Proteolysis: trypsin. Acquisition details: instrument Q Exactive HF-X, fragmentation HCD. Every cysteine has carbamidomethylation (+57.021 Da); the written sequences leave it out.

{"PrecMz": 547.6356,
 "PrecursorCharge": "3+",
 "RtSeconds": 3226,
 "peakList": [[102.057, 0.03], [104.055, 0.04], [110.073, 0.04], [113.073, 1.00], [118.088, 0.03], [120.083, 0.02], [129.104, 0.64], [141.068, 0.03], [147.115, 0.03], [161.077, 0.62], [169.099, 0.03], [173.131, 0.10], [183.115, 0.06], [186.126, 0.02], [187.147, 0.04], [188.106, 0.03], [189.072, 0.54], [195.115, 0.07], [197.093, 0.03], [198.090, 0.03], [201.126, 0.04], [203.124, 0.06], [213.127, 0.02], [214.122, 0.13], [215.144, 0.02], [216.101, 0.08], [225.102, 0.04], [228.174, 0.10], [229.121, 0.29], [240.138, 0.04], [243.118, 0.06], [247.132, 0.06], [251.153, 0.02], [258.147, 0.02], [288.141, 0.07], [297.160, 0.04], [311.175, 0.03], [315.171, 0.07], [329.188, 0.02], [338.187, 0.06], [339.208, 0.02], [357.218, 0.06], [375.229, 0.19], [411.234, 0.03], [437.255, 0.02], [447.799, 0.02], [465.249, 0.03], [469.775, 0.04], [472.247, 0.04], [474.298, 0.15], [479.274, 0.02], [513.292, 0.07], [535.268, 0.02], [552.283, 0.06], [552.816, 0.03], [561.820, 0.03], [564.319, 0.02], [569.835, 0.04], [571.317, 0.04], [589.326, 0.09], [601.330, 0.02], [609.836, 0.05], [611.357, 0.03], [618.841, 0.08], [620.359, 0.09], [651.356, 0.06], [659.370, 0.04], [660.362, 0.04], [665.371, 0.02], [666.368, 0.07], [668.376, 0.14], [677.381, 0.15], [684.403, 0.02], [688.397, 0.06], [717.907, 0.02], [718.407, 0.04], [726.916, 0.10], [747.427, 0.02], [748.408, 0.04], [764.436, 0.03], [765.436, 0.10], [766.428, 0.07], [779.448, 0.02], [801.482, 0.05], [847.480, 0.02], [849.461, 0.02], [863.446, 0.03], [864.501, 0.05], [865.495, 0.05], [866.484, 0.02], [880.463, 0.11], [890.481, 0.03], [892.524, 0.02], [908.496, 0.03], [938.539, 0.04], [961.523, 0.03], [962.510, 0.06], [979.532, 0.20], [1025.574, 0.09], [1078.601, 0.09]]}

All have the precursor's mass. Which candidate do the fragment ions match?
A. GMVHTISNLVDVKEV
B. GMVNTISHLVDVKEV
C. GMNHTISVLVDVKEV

B. Matches (b and y ions) = 11 for A, 17 for B and 9 for C.

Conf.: confident, 99%
Assignments: 161.08 = a2 | 189.07 = b2 | 229.12 = y2-H2O | 375.23 = y3 | 677.38 = y12++ | 474.30 = y4 | 668.38 = y12-H2O++ | 726.92 = y13++ | 620.36 = y11++ | 1025.57 = y9 | 589.33 = y5 | 288.14 = b3 | 315.17 = internal-VNT | 513.29 = y9++ | 688.40 = y6 | 357.22 = y3-H2O | 247.13 = y2 | 338.19 = internal-ISH | 801.48 = y7 | 571.32 = y5-H2O | 297.16 = internal-VNT-H2O | 718.41 = y13-NH3++ | 104.06 = immonium M | 569.84 = y10++ | 110.07 = immonium H | 469.78 = y8++ | 938.54 = y8 | 472.25 = internal-DVKE | 611.36 = y11-H2O++ | 311.18 = internal-NTI-H2O | 465.25 = internal-HLVD | 102.06 = immonium E | 118.09 = y1 | 717.91 = y13-H2O++ | 437.26 = internal-SHLV | 329.19 = internal-NTI